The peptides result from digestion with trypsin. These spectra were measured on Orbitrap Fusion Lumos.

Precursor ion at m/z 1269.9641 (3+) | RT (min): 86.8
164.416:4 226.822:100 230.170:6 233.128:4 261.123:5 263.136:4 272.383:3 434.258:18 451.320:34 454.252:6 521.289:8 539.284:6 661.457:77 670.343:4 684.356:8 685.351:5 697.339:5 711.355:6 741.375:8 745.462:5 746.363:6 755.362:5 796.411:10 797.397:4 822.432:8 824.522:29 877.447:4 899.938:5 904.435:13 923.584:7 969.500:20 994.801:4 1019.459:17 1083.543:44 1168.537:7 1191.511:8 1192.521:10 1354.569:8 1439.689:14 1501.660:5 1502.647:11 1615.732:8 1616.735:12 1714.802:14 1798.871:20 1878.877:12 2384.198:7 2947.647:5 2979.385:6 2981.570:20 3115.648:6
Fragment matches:
* 454.252 = y(4)
* 697.339 = y(6) +QD
* 796.411 = y(7) +V
* 1168.537 = y(10) +EQD
* 1798.871 = y(16)
* 899.938 = y(16) 2+
* 434.258 = b(1) +[TMTpro]-E
* 822.432 = b(4) +TTW
* 969.500 = b(5) +F
* 1083.543 = b(6) +N
Possible identities: {"[TMTpro]-ETTWFNPGTTSLAEGLPYVGLTEQDVQDAHAR": "90%"}
Error: -0.2 ppm
Bond coverage: 9 of 31
Precursor neutral mass: 3806.870 Da